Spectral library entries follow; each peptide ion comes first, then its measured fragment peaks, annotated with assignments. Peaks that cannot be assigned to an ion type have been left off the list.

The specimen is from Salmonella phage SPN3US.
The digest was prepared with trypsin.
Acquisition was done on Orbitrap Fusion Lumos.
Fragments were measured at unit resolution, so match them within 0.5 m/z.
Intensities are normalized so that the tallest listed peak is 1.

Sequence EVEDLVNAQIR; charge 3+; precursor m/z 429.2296
601.33	1.00 <y5>
201.17	0.48 <a2>
487.26	0.39 <y4>
229.12	0.37 <b2>
175.22	0.34 <y1>
358.14	0.31 <b3>
288.27	0.28 <y2>
340.19	0.22 <b3-H2O>
416.27	0.21 <y3>
330.18	0.20 <a3>
473.17	0.20 <b4>
602.39	0.16 <y5 isotope>
157.12	0.12 <y1-H2O>
586.25	0.10 <b5>
Match confidence: very high

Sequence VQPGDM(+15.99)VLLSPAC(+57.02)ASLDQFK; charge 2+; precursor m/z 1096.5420
1224.50	1.00 <b12>
1136.45	0.99 <y10>
1223.47	0.70 <y11>
537.10	0.57 <y4>
228.19	0.57 <b2>
422.23	0.56 <y3>
650.32	0.44 <y5>
147.12	0.43 <y1>
211.08	0.41 <b2-NH3>
294.23	0.40 <y2>
737.32	0.35 <y6>
715.36	0.33 <a7>
627.28	0.33 <b6-NH3>
1336.56	0.26 <y12>
129.14	0.25 <y1-H2O>
968.43	0.25 <y8>
405.26	0.24 <y3-NH3>
Match confidence: very high

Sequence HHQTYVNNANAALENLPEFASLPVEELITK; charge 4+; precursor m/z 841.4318
928.45	1.00 <y8>
625.75	0.37 <b11^2+>
120.10	0.28 <imm(F)>
497.75	0.25 <b8^2+>
896.08	0.24 <b16^2+>
929.52	0.24 <y8 isotope>
533.46	0.19 <b9^2+>
839.29	0.18 <b15^2+>
1128.57	0.18 <y10>
732.29	0.16 <y6>
887.43	0.15 <b16-NH3^2+ or b16-H2O^2+>
464.99	0.15 <y8^2+>
766.22	0.14 <b6>
782.42	0.12 <b14^2+>
661.10	0.11 <b12^2+>
590.35	0.10 <b10^2+>
504.10	0.09 <b4>
275.04	0.09 <b2>
880.34	0.08 <b7>
248.10	0.08 <y2>
440.63	0.07 <b7^2+>
717.88	0.07 <b13^2+>
786.99	0.07 <y14^2+>
1129.58	0.06 <y10 isotope>
831.51	0.06 <y7>
1179.44	0.06 <b10>
361.28	0.06 <y3>
1065.39	0.06 <b9>
733.40	0.05 <y6 isotope>
Match confidence: very high